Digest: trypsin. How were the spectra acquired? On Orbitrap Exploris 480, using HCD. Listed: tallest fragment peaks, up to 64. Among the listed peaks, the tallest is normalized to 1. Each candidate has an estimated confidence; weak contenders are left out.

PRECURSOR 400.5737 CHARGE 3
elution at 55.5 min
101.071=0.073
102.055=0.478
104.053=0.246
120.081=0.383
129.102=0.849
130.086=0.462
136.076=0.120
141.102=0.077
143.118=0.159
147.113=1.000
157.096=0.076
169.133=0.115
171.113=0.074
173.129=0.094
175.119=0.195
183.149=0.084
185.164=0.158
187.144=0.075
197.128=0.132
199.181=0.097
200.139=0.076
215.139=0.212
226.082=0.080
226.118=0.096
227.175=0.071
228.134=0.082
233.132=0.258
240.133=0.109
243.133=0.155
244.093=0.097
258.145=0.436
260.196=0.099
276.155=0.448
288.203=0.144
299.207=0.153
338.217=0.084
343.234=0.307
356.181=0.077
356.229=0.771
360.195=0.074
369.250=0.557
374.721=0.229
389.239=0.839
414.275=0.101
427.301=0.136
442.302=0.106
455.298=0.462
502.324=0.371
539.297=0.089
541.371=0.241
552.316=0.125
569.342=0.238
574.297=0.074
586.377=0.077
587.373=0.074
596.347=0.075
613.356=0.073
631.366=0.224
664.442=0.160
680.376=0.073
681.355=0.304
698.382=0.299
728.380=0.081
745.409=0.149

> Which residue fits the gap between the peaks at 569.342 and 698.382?
Subtraction gives 129.040, which matches the residue mass of glutamate (E) (129.043).

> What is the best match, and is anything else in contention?
KGLGVNELLEK
Certainty: highly likely, 90%

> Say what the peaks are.
102.055: E immonium; 129.102: y1-18; 130.086: y1-17; 141.102: b3-18(2+); 143.118: int(GL-28); 147.113: y1; 157.096: int(GV); 171.113: int(GL); 199.181: int(LL-28); 215.139: int(EL-28); 226.082: int(NE-18); 227.175: int(LL); 228.134: int(GLG); 243.133: int(EL); 244.093: int(NE); 258.145: y2-18; 276.155: y2; 299.207: b3; 338.217: b4-18; 356.229: b4; 389.239: y3; 427.301: a5; 455.298: b5; 502.324: y4; 552.316: b6-17; 569.342: b6; 613.356: y5-18; 631.366: y5; 680.376: b7-18; 681.355: b7-17; 698.382: b7; 728.380: y6-17; 745.409: y6
Probable second peptide in the scan: M[+15.9949]IVVPVK (2+), giving 343.234: y3; 360.195: b3; 442.302: y4; 541.371: y5